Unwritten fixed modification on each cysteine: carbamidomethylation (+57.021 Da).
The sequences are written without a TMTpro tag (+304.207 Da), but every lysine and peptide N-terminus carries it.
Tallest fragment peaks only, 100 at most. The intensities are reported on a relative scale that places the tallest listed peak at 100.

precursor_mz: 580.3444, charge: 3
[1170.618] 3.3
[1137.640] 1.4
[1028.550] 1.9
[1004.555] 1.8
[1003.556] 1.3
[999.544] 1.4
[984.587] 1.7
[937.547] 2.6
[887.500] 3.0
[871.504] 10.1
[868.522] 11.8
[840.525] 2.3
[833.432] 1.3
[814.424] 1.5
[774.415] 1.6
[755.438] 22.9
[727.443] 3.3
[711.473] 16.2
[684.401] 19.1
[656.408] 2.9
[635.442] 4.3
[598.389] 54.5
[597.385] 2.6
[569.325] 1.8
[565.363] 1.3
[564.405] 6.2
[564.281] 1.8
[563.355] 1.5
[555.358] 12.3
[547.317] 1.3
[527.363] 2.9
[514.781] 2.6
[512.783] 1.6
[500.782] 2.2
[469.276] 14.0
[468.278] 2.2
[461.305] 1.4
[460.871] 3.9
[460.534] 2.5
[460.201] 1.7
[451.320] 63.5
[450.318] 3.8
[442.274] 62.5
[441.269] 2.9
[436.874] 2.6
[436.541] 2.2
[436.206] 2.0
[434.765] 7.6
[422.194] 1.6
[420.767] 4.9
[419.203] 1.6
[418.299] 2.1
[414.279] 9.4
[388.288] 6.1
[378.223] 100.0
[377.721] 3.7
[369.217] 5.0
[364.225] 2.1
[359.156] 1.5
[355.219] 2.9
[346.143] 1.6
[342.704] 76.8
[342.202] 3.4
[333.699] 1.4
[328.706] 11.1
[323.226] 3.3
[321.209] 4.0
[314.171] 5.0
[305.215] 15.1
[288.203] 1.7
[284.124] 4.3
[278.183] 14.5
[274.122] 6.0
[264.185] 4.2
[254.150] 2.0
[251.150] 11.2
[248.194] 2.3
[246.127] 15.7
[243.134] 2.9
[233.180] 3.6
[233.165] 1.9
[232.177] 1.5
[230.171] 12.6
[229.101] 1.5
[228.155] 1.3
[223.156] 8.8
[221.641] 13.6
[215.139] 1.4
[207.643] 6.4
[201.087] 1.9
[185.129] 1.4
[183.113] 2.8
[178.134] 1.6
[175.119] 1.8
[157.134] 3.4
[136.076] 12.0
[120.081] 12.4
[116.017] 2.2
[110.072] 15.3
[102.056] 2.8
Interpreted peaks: 378.223 b(4) 2+, 342.704 b(3) 2+, 451.320 y(1), 442.274 b(1), 598.389 y(2), 755.438 b(4), 684.401 b(3), 711.473 y(3), 246.127 internal LC-CO, 110.072 Imm-H, 305.215 whole tag, 278.183 b(2) 2+, 221.641 b(1) 2+, 120.081 Imm-F, 555.358 b(2), 868.522 b(5), 871.504 y(4), 414.279 a(1), 434.765 b(5) 2+, 274.122 internal LC, 369.217 b(4)-H2O 2+, 314.171 internal LEA, 157.134 internal AL-CO, 727.443 a(4), 656.408 a(3), 243.134 internal LE, 527.363 a(2), 102.056 Imm-E, 514.781 b(6) 2+, 840.525 a(5), 201.087 internal EA, 1028.550 b(6), 984.587 y(5), 185.129 internal AL, 215.139 internal LE-CO, 333.699 b(3)-H2O 2+
Peptide matches: {"HLEALCLFK": "99%"}
Mods: only the fixed ones; Theoretical neutral mass: 1738.0097 Da; Backbone bonds with an ion: 8 of 8; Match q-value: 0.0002; Order taken from the database: none

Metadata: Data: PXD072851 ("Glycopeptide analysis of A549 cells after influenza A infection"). The sample: organism: Homo sapiens; influenza A virus; strain: A549; material: cells; fraction: F13. Proteolytic enzyme: trypsin. Fragmentation mode: HCD.